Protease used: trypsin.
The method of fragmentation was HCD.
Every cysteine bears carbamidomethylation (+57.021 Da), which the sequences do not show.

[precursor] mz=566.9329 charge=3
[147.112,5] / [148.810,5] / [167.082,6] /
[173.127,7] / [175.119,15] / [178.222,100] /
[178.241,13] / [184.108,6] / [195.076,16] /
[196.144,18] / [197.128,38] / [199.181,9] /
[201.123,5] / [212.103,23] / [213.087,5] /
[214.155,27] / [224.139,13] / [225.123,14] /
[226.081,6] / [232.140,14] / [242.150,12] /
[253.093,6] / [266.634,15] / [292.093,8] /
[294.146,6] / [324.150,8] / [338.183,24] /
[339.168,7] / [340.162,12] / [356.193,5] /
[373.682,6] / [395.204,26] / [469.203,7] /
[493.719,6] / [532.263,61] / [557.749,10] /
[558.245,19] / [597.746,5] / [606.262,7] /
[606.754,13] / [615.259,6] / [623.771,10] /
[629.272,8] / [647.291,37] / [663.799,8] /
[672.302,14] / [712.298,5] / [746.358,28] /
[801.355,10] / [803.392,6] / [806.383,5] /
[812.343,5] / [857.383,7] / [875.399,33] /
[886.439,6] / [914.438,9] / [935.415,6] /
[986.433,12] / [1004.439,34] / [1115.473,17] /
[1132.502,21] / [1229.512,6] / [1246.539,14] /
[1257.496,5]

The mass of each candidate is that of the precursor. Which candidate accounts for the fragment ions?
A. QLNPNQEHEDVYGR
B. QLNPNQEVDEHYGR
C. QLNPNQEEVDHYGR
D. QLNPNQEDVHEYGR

(C)
Count of matched b and y ions: 11 for A, 13 for B, 17 for C and 11 for D.

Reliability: 0.99
Peaks accounted for: 175.119: y1 | 184.108: int NP-CO | 212.103: int NP | 214.155: a2 | 224.139: b2-H2O | 225.123: b2-NH3 | 232.140: y2 | 242.150: b2 | 253.093: int DH | 266.634: y4++ | 324.150: y5++ | 338.183: b3-H2O | 339.168: b3-NH3 | 340.162: int PNQ | 356.193: b3 | 373.682: y6++ | 395.204: y3 | 469.203: int PNQE | 493.719: y8-H2O++ | 532.263: y4 | 557.749: y9-H2O++ | 558.245: y9-NH3++ | 615.259: y10-NH3++ | 623.771: y10++ | 647.291: y5 | 672.302: y11++ | 746.358: y6 | 806.383: b7-H2O | 857.383: y7-H2O | 875.399: y7 | 935.415: b8-H2O | 986.433: y8-H2O | 1004.439: y8 | 1115.473: y9-NH3 | 1132.502: y9 | 1229.512: y10-NH3 | 1246.539: y10